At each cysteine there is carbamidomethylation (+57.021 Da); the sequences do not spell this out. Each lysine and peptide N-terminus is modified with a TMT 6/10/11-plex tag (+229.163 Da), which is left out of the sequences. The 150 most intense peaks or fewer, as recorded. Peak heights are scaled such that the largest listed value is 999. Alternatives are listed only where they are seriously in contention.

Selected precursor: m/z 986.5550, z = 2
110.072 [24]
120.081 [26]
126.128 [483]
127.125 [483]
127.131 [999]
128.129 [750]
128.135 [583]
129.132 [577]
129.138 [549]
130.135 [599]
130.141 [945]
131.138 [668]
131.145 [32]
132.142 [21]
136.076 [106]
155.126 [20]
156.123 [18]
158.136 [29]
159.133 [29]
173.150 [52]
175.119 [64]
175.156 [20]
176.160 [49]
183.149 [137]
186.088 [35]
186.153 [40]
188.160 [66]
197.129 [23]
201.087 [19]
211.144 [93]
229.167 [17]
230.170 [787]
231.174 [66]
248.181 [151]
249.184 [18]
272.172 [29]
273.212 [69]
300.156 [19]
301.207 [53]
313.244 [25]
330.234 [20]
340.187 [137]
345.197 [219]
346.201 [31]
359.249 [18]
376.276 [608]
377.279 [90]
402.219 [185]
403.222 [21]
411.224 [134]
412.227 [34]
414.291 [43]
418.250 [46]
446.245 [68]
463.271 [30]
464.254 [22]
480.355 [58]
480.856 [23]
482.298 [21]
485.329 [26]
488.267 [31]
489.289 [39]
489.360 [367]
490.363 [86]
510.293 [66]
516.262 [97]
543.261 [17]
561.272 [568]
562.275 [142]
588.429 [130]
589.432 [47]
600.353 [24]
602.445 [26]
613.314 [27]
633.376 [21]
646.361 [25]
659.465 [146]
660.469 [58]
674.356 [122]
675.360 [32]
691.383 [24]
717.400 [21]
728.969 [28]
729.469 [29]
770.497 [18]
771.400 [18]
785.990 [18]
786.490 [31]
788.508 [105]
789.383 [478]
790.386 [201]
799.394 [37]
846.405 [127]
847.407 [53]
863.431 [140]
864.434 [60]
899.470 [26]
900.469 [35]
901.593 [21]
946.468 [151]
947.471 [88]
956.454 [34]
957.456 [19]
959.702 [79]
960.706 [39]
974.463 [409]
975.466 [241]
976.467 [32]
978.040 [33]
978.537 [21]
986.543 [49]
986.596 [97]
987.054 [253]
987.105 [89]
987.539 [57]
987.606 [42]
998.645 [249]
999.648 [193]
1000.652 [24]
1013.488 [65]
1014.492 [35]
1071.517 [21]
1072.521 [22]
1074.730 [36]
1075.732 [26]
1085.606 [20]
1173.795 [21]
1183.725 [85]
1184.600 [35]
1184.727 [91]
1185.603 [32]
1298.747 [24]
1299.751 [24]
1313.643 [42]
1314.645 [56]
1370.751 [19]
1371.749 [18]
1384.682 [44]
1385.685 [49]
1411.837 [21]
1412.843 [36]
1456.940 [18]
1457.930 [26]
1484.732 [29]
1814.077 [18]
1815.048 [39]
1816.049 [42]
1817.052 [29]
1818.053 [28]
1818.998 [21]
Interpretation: DTDLDGQPIEAVIK (0.99)
Elemental formula: C81[13C]8H148N18[15N]2O29
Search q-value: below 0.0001
Precursor neutral mass: 1971.095 Da
Stretches of unproven order: none
Peak assignments: reporter 126.128, reporter 127.125, reporter 127.131, reporter 128.129, reporter 128.135, reporter 129.132, reporter 129.138, reporter 130.135, reporter 130.141, reporter 131.138, reporter 131.145, reporter 13C 132.142, PI-CO internal 183.149, GQ internal 186.088, EA internal 201.087, PI internal 211.144, tag ion 230.170, tag ion 13C 231.174, EAV internal 300.156, PIE internal 340.187, b1 345.197, b1 13C 346.201, y1-NH3 359.249, y1 376.276, y1 13C 377.279, PIEA internal 411.224, PIEA internal 13C 412.227, a2 418.250, b2 446.245, y2 489.360, y2 13C 490.363, PIEAV internal 510.293, b3-H2O 543.261, b3 561.272, b3 13C 562.275, y3 588.429, y3 13C 589.432, a4 646.361, y4 659.465, y4 13C 660.469, b4 674.356, b4 13C 675.360, y5-H2O 770.497, y5 788.508, b5 789.383, b5 13C 790.386, b6 846.405, b6 13C 847.407, y6 901.593, a7 946.468, a7 13C 947.471, b7-H2O 956.454, b7-H2O 13C 957.456, b7 974.463, b7 13C 975.466, b7 13C2 976.467, p-NH3(2+) 978.040, p-NH3(2+) 13C 978.537, y7 998.645, y7 13C 999.648, y7 13C2 1000.652, b8 1071.517, b8 13C 1072.521, y9 1183.725, b9 1184.600, y9 13C 1184.727, b9 13C 1185.603, y10 1298.747, y10 13C 1299.751, b10 1313.643, b10 13C 1314.645, b11 1384.682, b11 13C 1385.685, y11 1411.837, y11 13C 1412.843

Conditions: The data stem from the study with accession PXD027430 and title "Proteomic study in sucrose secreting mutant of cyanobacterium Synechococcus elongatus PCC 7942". The material is from Synechococcus elongatus PCC 7942 = FACHB-805. Proteins were digested with trypsin. Note that the instrument was Q Exactive HF.